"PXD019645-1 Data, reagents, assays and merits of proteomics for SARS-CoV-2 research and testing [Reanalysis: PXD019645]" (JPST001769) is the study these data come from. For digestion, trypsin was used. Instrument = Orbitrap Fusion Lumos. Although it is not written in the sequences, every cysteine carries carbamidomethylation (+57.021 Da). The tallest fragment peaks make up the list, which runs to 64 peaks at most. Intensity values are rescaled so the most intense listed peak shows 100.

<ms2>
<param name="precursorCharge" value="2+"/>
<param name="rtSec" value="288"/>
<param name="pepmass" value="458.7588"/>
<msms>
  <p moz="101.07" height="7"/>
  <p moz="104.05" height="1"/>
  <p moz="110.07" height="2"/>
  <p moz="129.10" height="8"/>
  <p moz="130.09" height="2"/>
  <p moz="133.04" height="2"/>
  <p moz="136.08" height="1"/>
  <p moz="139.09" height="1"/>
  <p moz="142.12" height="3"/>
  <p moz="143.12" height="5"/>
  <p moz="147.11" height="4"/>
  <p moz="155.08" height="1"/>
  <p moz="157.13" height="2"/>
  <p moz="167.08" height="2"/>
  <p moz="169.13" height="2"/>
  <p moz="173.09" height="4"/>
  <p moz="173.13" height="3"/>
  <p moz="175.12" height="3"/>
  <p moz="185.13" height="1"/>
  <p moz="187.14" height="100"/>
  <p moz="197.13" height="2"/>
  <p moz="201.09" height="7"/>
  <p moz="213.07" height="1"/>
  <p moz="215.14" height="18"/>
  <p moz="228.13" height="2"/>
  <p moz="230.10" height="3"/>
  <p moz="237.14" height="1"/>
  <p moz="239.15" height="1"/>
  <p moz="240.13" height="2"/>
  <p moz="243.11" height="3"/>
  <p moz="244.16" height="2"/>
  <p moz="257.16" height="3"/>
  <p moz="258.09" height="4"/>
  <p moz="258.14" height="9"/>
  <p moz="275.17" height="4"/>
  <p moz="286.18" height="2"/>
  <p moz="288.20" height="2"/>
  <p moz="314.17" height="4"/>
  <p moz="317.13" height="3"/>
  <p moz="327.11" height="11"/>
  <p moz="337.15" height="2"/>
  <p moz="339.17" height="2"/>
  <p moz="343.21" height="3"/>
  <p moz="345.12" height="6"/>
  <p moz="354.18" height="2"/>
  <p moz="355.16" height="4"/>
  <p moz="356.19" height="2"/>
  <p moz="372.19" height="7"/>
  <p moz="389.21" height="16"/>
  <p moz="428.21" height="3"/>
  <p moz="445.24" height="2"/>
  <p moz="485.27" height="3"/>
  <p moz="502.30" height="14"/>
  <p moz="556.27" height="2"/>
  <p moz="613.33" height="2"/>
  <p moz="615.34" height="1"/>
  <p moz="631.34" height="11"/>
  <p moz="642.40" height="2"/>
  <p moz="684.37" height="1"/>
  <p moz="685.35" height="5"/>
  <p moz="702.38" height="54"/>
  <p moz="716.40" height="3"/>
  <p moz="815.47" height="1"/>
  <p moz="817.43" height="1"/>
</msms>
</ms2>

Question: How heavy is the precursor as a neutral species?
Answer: Neutral mass: 915.503 Da; formula: (m/z − 1.00728) × 2.

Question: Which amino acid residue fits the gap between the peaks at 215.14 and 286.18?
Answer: The difference is 71.04, which corresponds to alanine (A), residue mass 71.04.

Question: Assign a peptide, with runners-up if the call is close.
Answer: TLAEINQK [0.99]

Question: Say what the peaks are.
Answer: Imm-Q (101.07); y1-H2O (129.10); y1-NH3 (130.09); y1 (147.11); internal LA-CO (157.13); internal AE-CO (173.09); internal LA (185.13); a2 (187.14); b2-H2O (197.13); internal AE (201.09); b2 (215.14); internal IN (228.13); internal NQ (243.11); y2-H2O (257.16); y2-NH3 (258.14); y2 (275.17); b3 (286.18); internal LAE (314.17); internal INQ (356.19); y3-NH3 (372.19); y3 (389.21); internal AEIN (428.21); y4-NH3 (485.27); y4 (502.30); y5-H2O (613.33); y5 (631.34); y6-H2O (684.37); y6-NH3 (685.35); y6 (702.38)